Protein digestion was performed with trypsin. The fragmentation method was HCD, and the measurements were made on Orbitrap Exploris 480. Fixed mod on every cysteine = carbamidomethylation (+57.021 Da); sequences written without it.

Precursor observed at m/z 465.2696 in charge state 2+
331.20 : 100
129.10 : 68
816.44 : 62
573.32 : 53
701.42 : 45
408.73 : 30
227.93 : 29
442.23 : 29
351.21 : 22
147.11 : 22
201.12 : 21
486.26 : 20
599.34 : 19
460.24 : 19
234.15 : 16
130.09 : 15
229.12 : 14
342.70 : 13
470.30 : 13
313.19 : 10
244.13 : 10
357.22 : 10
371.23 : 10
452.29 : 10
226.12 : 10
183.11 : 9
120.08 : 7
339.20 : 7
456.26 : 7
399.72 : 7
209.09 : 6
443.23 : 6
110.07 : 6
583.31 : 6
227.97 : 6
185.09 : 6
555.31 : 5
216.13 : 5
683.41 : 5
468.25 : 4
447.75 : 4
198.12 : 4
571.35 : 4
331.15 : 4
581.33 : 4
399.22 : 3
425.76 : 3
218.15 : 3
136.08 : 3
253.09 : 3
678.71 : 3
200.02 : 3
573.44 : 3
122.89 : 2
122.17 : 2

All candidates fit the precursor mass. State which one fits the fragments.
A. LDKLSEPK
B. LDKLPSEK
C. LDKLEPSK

Choice C (LDKLEPSK). Ion matches (b and y): 10 for A, 10 for B and 13 for C.

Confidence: near certain
Identified fragments: 129.10 is y1-H2O, 130.09 is y1-NH3, 147.11 is y1, 185.09 is internal-PS, 201.12 is a2, 216.13 is y2-H2O, 229.12 is b2, 234.15 is y2, 244.13 is internal-DK, 313.19 is y3-H2O, 331.20 is y3, 339.20 is b3-H2O, 342.70 is y6-NH3^2, 351.21 is y6^2, 357.22 is b3, 371.23 is internal-KLE, 399.72 is y7-H2O^2, 408.73 is y7^2, 442.23 is y4-H2O, 452.29 is b4-H2O, 456.26 is p-H2O^2, 460.24 is y4, 470.30 is b4, 486.26 is internal-DKLE, 555.31 is y5-H2O, 571.35 is a5, 573.32 is y5, 581.33 is b5-H2O, 599.34 is b5, 683.41 is y6-H2O, 701.42 is y6, 816.44 is y7